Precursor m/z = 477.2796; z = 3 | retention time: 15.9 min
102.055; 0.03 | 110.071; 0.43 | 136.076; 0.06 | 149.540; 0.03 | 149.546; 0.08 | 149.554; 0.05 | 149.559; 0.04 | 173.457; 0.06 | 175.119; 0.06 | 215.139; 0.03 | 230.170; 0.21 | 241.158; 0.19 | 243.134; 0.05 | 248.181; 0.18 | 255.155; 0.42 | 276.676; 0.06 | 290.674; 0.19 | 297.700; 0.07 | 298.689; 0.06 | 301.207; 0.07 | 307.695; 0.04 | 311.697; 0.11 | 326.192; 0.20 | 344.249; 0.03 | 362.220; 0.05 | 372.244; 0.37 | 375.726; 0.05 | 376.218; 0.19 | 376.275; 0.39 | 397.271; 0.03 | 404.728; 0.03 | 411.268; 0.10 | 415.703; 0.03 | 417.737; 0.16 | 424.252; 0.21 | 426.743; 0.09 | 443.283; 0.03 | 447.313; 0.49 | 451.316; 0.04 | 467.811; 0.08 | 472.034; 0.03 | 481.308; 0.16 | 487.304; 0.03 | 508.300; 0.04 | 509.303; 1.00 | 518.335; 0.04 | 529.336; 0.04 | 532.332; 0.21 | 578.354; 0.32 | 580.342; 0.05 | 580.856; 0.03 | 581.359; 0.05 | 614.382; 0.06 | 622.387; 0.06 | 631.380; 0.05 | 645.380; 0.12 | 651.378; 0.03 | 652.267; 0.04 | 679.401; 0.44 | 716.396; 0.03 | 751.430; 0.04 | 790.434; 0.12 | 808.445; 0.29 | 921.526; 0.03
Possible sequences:
1. [TMT6plex]-AAHIETMAK[TMT6plex] (secure)
Modified residues: a TMT 6/10/11-plex tag on the N-terminus and a TMT 6/10/11-plex tag on K9
Mass error: +0.4 ppm
Explained intensity: 66%
Backbone bonds with an ion: 8 of 8
Protein match: Protein FAM161A (FAM161A, Q3B820)
Residues: 104-112
Precursor neutral mass: 1428.817 Da
Matched peaks: 102.055 is imm. E; 110.071 is imm. H; 215.139 is int IE-CO; 230.170 is cleaved tag; 243.134 is int IE; 255.155 is b3²⁺; 301.207 is b1; 311.697 is b4²⁺; 344.249 is a2; 372.244 is b2; 376.218 is b5²⁺; 376.275 is y1; 404.728 is y5²⁺; 417.737 is b6-H2O²⁺; 426.743 is b6²⁺; 447.313 is y2; 481.308 is a3; 509.303 is b3; 578.354 is y3; 622.387 is b4; 679.401 is y4; 751.430 is b5; 790.434 is y5-H2O; 808.445 is y5; 921.526 is y6

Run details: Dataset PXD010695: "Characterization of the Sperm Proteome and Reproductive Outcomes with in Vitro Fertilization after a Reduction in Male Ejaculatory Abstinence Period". Source species: Homo sapiens. Experimental condition: material: sperm from semen; clinical group: normal. The peptides come from proteins digested with trypsin. Tandem mass spectra were obtained on Orbitrap Fusion by means of HCD fragmentation.